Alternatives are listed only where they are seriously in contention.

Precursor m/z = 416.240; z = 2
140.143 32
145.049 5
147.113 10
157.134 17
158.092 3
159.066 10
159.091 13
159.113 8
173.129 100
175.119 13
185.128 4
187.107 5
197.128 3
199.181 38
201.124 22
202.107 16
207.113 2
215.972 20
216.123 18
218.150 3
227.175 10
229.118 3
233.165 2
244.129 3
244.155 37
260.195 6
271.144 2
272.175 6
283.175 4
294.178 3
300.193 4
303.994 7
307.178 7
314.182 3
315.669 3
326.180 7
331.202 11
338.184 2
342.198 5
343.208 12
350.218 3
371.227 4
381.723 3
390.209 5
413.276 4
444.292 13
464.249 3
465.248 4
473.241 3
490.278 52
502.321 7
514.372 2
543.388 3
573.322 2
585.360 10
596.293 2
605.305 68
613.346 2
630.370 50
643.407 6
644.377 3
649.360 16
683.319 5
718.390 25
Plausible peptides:
1) ILDFPAR (99%)
PTMs: none | Molecular formula: C39H62N10O10 | Monoisotopic mass: 830.4650 Da | Bonds covered: 5 of 6 | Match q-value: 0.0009 | Protein's organism: Bos taurus
Annotation: 175.119 y1 | 343.208 y3 | 490.278 y4 | 605.305 y5 | 718.390 y6 | 227.175 b2 | 158.092 y1-NH3 | 326.180 y3-NH3 | 199.181 a2 | 473.241 int(LDFP)

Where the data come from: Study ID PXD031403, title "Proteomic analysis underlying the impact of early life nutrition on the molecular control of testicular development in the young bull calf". In terms of species, the sample is from Bos taurus. Experimental condition: material: testes parenchyma. The digest was prepared with trypsin. For these measurements the instrument was Q Exactive and fragmentation was done by HCD.